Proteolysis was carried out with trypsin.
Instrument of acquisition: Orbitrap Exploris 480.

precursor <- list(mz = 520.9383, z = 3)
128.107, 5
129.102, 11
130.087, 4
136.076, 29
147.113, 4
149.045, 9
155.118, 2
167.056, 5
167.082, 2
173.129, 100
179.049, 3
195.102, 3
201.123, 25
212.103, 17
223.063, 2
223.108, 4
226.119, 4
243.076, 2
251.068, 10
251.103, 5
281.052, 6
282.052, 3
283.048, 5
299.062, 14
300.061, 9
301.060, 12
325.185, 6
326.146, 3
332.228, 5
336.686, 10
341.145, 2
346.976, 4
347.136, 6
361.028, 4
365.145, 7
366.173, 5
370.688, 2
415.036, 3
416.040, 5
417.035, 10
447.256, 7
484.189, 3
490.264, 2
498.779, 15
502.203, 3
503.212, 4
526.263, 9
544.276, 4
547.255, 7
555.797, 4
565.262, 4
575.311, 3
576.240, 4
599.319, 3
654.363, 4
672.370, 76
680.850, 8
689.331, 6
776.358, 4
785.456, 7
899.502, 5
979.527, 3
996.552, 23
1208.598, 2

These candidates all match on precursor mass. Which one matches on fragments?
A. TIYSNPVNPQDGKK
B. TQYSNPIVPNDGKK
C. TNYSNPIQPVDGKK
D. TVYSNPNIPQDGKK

Option D. In terms of matched b and y ions, the counts are 6 for A, 3 for B, 3 for C and 16 for D.

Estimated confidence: secure, 99%
Fragment annotation: y1-18 129.102, y1-17 130.087, immonium Y 136.076, y1 147.113, a2 173.129, b2 201.123, internal NP 212.103, internal YS-28 223.108, internal PQ 226.119, internal YS 251.103, internal PNI 325.185, internal NPN 326.146, y3 332.228, y6(2+) 336.686, internal PQD 341.145, internal YSN-18 347.136, internal YSN 365.145, y4 447.256, y9-17(2+) 490.264, y9(2+) 498.779, internal PQDGK 526.263, b5-18 547.255, y10(2+) 555.797, b5 565.262, y5 575.311, y11(2+) 599.319, y6-18 654.363, y6 672.370, y12(2+) 680.850, b7 776.358, y7 785.456, y8 899.502, y9-17 979.527, y9 996.552